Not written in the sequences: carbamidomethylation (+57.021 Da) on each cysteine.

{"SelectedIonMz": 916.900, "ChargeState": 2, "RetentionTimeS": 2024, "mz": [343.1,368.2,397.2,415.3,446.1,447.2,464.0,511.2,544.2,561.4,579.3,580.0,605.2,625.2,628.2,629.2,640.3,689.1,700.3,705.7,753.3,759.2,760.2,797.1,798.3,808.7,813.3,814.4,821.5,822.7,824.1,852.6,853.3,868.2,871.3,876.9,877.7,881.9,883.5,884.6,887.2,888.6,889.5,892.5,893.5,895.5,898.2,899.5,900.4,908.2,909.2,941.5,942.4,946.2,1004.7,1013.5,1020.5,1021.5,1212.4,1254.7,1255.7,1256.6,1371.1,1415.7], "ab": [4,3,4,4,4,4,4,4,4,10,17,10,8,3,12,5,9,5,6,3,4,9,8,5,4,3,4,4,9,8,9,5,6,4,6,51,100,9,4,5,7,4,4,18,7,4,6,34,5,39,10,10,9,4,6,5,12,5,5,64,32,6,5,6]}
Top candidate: GGSDFDPHQASEGEIMR (0.99)
Elemental formula: C75H113N23O29S | Calculated mass: 1831.7795 Da | Intensity explained: 36%
Matched peaks:
- b6, 579.3
- y5, 605.2
- y11(2+), 628.2
- y13(2+), 759.2
- b8, 813.3
- y7, 821.5
- y16(2+), 888.6
- y8, 892.5
- y8+i, 893.5
- precursor-H2O(2+), 908.2
- b9, 941.5
- y9, 1020.5
- y9+i, 1021.5
- y11, 1254.7
- y11+i, 1255.7

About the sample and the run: The sample comes from Cutibacterium granulosum DSM 20700. Digestion of the proteins employed trypsin. These are CID spectra acquired on Orbitrap Fusion Lumos. Expect fragment mass errors of up to 0.5 m/z.